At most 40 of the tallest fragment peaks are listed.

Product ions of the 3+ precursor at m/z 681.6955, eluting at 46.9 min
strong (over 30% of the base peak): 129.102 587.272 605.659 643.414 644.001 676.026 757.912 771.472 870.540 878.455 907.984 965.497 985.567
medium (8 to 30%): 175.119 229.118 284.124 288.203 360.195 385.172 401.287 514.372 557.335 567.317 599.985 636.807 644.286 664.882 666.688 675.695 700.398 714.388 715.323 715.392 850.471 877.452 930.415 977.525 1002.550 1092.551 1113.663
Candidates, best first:
#1 IDDK(cam)DASQKDVQELLLR: 85%
Modified residues: carbamidomethylation on K4; Molecular formula: C86H147N25O32; Precursor mass error: +0.1 ppm; Bond coverage: 15 of 16; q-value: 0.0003; Organism: Caenorhabditis elegans
Matched peaks: 175.119: y1, 288.203: y2, 401.287: y3, 514.372: y4, 643.414: y5, 771.472: y6, 870.540: y7, 985.567: y8, 1113.663: y9, 557.335: y9²⁺, 664.882: y11²⁺, 700.398: y12²⁺, 757.912: y13²⁺, 850.471: y14²⁺, 567.317: y14³⁺, 907.984: y15²⁺, 605.659: y15³⁺, 965.497: y16²⁺, 644.001: y16³⁺, 229.118: b2, 644.286: b5, 715.323: b6, 930.415: b8, 587.272: b10²⁺, 636.807: b11²⁺, 675.695: prec-H2O³⁺, 676.026: prec-NH3³⁺

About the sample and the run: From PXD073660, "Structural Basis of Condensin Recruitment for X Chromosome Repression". The sample under study is from Caenorhabditis elegans. Digestion was done with trypsin. Acquisition instrument: Orbitrap Ascend.